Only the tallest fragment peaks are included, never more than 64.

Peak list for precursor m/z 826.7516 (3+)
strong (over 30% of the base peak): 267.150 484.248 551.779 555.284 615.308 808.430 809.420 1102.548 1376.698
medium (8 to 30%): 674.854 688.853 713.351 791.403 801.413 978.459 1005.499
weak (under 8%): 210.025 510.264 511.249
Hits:
1. KKGFVQC[Carbamidomethyl]GVSDGLPGFSVPDAQGK, probability 60%
Neutral mass: 2477.233 Da
Assigned peaks:
* 615.31 = y6
* 801.41 = y8
* 1005.50 = y10
* 1102.55 = y11
* 551.78 = y11++
* 1376.70 = b13
* 688.85 = b13++

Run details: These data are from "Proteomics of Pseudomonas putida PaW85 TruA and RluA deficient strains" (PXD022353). The analysed material came from Pseudomonas putida KT2440. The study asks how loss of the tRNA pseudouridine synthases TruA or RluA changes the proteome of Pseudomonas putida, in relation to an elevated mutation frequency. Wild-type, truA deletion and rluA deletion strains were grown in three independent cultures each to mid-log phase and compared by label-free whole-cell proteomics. Sample details: strain: PaW85 (KT2440 isogenic); material: whole cells; genotype: wild type; medium: M9 glucose + casamino acids; time: mid-log phase. The protease used was trypsin. Instrument = LTQ Orbitrap XL.